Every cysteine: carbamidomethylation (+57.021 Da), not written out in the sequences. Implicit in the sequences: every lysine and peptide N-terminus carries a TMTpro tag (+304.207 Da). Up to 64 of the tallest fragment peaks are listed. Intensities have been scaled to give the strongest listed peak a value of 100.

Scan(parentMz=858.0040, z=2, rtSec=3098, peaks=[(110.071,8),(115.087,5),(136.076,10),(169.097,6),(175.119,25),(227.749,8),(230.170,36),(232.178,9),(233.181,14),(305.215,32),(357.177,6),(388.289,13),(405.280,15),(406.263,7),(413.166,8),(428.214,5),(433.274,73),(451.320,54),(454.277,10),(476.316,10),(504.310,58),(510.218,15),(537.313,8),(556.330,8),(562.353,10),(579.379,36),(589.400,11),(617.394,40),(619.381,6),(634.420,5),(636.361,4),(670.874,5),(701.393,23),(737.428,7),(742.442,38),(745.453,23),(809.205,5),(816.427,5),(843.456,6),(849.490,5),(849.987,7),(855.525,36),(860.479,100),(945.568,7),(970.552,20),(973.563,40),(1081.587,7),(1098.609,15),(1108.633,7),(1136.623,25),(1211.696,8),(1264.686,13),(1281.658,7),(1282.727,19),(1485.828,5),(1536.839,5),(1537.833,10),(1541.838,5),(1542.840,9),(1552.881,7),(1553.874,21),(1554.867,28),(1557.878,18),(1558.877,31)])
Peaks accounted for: 451.320 y1 +K | 579.379 y2 +Q | 742.442 y3 +Y | 855.525 y4 +L | 970.552 y5 +D | 1098.609 y6 +Q | 1211.696 y7 +L | 1282.727 y8 +A | 433.274 b1 +Q | 504.310 b2 +A | 617.394 b3 +L | 745.453 b4 +Q | 860.479 b5 +D | 973.563 b6 +L | 1136.623 b7 +Y | 1264.686 b8 +Q | 562.353 y2-NH3 | 1081.587 y6-NH3 | 843.456 b5-NH3 | 405.280 a1 | 476.316 a2 | 589.400 a3 | 945.568 a6 | 1108.633 a7 | 849.490 prec-NH3^2 | 357.177 int LQD | 428.214 int ALQD | 136.076 imm. Y | 305.215 cleaved tag | 849.987 prec-NH3^2 13C
Peptide matches:
* QALQDLYQK [0.99]
Modifications: only the fixed ones
Formula: C65[13C]14H129N15[15N]4O22
Error: +1.4 ppm
Backbone bonds with an ion: 8 of 8
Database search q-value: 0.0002
Source protein: Nonsense-mediated mRNA decay factor SMG7 (SMG7, Q92540)
Protein positions: 34-42
Species: Homo sapiens
Measured neutral mass: 1713.993 Da
Order taken from the database: none

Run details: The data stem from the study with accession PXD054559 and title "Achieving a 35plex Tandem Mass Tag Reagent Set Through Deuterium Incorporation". The material is from Homo sapiens. Experimental condition: material: cells. For digestion, trypsin was used. Fragmentation mode: HCD.